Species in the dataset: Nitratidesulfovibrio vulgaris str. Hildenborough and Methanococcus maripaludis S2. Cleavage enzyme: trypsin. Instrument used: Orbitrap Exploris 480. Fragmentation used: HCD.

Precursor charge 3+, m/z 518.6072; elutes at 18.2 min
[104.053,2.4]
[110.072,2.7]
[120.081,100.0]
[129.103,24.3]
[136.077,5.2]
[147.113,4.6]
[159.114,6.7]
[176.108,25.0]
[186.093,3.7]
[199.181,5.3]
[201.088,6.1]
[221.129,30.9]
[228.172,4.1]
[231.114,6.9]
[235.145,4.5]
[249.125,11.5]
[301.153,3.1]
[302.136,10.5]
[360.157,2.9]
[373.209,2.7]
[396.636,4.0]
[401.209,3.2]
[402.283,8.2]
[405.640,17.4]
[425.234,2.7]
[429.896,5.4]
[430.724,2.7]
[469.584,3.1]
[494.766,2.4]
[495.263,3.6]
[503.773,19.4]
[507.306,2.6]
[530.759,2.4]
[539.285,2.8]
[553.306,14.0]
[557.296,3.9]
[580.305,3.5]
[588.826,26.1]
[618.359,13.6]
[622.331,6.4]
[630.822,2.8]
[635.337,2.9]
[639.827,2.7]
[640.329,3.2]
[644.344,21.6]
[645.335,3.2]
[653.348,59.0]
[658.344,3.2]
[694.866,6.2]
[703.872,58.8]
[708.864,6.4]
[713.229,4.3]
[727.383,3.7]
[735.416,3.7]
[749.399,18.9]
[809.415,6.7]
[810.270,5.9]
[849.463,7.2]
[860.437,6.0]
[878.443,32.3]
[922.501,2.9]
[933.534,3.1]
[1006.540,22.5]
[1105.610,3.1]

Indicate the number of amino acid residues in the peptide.
It contains 13 residues.

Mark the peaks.
147.113 (y1) | 402.283 (y3) | 618.359 (y5) | 749.399 (y6) | 878.443 (y7) | 1006.540 (y8) | 503.773 (y8++) | 1105.610 (y9) | 553.306 (y9++) | 588.826 (y10++) | 653.348 (y11++) | 703.872 (y12++) | 469.584 (y12+++) | 249.125 (b2) | 129.103 (y1-H2O) | 228.172 (y2-H2O) | 860.437 (y7-H2O) | 430.724 (y7-H2O++) | 494.766 (y8-H2O++) | 495.263 (y8-NH3++) | 644.344 (y11-H2O++) | 694.866 (y12-H2O++) | 231.114 (b2-H2O) | 360.157 (b3-H2O) | 221.129 (a2) | 201.088 (int. EA) | 302.136 (int. TEA) | 104.053 (Imm-M) | 120.081 (Imm-F)

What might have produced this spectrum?
1. FTEAVKEMTDRVK [confident]